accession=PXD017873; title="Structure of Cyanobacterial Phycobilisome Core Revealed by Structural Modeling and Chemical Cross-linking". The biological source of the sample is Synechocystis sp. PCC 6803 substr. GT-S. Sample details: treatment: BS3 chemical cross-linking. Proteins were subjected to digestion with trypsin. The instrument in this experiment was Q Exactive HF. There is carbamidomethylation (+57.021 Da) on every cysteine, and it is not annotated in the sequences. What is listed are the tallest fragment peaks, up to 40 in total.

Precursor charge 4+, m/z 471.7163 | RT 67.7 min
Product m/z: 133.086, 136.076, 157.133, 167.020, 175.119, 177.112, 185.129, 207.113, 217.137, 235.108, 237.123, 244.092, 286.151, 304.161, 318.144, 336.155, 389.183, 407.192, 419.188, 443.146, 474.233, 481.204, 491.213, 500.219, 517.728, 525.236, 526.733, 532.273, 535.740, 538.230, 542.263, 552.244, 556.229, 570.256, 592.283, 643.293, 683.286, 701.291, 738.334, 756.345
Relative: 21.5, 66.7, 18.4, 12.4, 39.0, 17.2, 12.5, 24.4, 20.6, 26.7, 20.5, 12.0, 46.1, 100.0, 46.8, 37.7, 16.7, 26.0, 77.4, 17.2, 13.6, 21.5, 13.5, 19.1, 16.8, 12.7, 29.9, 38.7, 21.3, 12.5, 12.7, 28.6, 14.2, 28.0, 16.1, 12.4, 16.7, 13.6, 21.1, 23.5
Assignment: YATYAMLAGDASILDER with an aluminium ion in place of three protons (+23.958 Da) (unlocalised)
Probability correct: 0.90
Source protein: Allophycocyanin beta chain (apcB, Q01952)
Position in protein: 91-107
Fragment annotation: 175.119: y1; 304.161: y2; 443.146: y3; 556.229: y4; 756.345: y6; 500.219: y9^2+; 535.740: y10^2+; 592.283: y11^2+; 235.108: b2; 336.155: b3; 570.256: b5; 701.291: b6; 286.151: y2-18; 738.334: y6-18; 491.213: y9-18^2+; 526.733: y10-18^2+; 318.144: b3-18; 481.204: b4-18; 552.244: b5-18; 683.286: b6-18; 207.113: a2; 542.263: a5; 157.133: int. LA-28; 185.129: int. LA; 244.092: int. AGD; 407.192: int. ATYA; 136.076: imm(Y)